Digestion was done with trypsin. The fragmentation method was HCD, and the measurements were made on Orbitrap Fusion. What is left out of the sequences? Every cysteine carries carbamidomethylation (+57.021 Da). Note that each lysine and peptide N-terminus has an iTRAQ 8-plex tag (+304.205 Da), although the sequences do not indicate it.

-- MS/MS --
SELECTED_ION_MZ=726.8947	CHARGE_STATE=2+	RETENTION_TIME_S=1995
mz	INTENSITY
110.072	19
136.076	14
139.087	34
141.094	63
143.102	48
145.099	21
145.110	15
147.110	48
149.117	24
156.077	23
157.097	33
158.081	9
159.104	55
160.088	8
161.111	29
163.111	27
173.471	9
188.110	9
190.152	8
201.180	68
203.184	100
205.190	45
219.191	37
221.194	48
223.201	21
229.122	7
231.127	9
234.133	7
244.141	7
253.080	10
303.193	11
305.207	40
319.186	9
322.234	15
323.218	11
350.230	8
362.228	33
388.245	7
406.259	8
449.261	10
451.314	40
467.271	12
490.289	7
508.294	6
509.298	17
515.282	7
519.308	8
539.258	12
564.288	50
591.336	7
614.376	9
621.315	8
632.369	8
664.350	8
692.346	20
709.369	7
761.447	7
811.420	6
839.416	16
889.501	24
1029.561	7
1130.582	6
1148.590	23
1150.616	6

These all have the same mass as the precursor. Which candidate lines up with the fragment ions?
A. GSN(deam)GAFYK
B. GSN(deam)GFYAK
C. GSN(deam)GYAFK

Option A. Tally of matched b and y ions: 10 for A, 6 for B and 6 for C.

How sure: 99%
Interpreted peaks: 136.076 immonium Y, 362.228 b1+, 449.261 b2+, 451.314 y1+, 564.288 b3+, 614.376 y2+, 621.315 b4+, 664.350 a5+, 692.346 b5+, 761.447 y3+, 811.420 a6+, 839.416 b6+, 889.501 y5+